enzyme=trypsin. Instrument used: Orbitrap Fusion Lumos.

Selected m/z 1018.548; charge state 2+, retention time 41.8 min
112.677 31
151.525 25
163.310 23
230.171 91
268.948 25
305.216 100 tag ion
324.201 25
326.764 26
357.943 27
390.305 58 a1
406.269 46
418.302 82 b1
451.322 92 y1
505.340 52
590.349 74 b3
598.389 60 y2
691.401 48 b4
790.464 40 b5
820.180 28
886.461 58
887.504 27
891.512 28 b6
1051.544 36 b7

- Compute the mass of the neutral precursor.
  It is 2035.081 Da, since (m/z − 1.00728) × 2 gives that value.

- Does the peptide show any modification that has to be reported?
  Yes, the peptide is modified: a TMTpro tag on the N-terminus, carbamidomethylation on C7, carbamidomethylation on C9 and a TMTpro tag on K12.

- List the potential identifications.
  [+304.2071]-IGDTVTC[+57.0215]VC[+57.0215]QFK[+304.2071]
Estimated confidence: confident, 99%
Other candidates: nothing close